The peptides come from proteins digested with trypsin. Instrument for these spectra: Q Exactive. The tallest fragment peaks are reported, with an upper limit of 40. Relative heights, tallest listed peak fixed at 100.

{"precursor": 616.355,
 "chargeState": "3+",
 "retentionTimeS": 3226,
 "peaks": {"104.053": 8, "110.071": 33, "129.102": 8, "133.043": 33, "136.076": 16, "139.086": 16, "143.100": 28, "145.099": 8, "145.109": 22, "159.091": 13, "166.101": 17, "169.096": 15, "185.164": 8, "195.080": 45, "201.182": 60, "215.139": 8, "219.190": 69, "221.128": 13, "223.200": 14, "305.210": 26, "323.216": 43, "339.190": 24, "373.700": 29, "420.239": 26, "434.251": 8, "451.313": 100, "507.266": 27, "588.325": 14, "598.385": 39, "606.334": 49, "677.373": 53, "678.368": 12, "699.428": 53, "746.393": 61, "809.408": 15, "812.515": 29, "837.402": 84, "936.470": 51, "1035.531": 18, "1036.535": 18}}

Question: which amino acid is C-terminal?
The residue is lysine (K).

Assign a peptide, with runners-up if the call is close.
{"[iTRAQ8plex]-DSVAC[Carbamidomethyl]VVLTFK[iTRAQ8plex]": "99%"}

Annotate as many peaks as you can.
| m/z | ion |
|---|---|
| 451.313 | y1 |
| 598.385 | y2 |
| 699.428 | y3 |
| 812.515 | y4 |
| 420.239 | b1 |
| 507.266 | b2 |
| 606.334 | b3 |
| 677.373 | b4 |
| 837.402 | b5 |
| 936.470 | b6 |
| 1035.531 | b7 |
| 588.325 | b3-H2O |
| 809.408 | a5 |
| 215.139 | internal LT |
| 133.043 | Imm-C(cam) |
| 305.210 | tag ion |
| 1036.535 | b7 iso1 |

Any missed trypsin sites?
Zero missed sites.